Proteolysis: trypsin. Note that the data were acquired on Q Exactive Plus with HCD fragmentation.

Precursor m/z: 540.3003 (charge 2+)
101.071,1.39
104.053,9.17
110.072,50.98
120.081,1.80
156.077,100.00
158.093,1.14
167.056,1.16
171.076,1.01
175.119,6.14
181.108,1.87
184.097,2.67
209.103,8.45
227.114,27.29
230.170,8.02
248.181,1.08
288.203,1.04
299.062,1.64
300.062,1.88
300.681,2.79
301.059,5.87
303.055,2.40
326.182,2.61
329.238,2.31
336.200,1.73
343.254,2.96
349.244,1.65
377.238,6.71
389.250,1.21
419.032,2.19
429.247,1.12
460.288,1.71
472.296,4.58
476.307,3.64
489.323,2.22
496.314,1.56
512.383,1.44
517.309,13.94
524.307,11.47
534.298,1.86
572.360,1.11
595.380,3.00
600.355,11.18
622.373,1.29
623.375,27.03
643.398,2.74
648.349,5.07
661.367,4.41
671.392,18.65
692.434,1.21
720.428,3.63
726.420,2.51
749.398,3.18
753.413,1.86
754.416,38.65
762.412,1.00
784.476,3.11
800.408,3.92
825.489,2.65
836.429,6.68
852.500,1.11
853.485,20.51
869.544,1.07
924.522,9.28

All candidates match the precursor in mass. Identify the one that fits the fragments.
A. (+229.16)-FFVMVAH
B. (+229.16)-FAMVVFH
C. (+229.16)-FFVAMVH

A. Matched b and y ions: 9 for A, 3 for B and 5 for C.

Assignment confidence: very high
What each peak is:
104.053  imm(M)
110.072  imm(H)
120.081  imm(F)
156.077  y1
209.103  y2-H2O
227.114  y2
230.170  tag ion
326.182  y3
349.244  a1
377.238  b1
496.314  a2
524.307  b2
595.380  a3
623.375  b3
726.420  a4
754.416  b4
825.489  a5
853.485  b5
924.522  b6